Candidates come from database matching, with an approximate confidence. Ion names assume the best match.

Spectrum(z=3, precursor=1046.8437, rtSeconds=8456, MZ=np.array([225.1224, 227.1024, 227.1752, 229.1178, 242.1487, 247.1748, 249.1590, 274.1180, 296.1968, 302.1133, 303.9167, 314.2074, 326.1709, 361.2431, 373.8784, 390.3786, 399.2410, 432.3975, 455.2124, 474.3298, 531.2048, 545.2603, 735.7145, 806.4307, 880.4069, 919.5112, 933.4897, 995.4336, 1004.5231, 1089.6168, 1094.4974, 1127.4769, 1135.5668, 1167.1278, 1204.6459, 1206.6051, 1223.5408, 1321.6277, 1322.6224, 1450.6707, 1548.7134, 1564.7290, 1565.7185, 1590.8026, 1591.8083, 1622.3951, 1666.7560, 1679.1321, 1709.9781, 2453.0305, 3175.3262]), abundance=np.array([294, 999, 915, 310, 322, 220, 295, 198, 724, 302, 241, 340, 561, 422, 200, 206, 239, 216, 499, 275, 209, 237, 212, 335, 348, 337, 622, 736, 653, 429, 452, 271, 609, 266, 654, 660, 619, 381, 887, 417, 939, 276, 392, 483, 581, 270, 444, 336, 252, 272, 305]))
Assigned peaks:
| m/z | ion |
|---|---|
| 1548.7134 | y14 |
| 1322.6224 | y12 |
| 995.4336 | y9 |
| 1204.6459 | b11 |
| 1223.5408 | y11 |
| 1591.8083 | b14 13C |
| 326.1709 | PEV internal |
| 455.2124 | EPEV internal |
| 1590.8026 | b14 |
| 1094.4974 | y10 |
| 1089.6168 | b10 |
| 880.4069 | y8 |
| 919.5112 | b8 |
| 806.4307 | b7 |
| 242.1487 | b2 |
| 225.1224 | b2-NH3 |
Likeliest peptide: IQLWGHAIAVDWAEPEVEVDEDTMASVK 90%
Mods: none; Monoisotopic mass: 3137.5016 Da; Error: +2.5 ppm; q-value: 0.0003; Order not fixed by the main ion series: I1-Q2, L3-A7, A9-V10, W12-E14, P15-E16, E21-K28
Probably mixed in: LLSLTNEDAMASNEELTIK (2+, m/z 1046.53): b2 227.1752, b3 314.2074, y3 361.2431, y4 474.3298, y8 933.4897, y9 1004.5231, y10 1135.5668, y11 1206.6051, y12 1321.6277, y13 1450.6707

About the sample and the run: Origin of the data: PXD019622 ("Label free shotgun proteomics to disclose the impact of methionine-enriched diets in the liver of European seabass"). The sample derives from Dicentrarchus labrax. Sample conditions: material: liver; time: 85 days of feeding. Proteolysis was carried out with trypsin. Analysis was carried out on Q Exactive.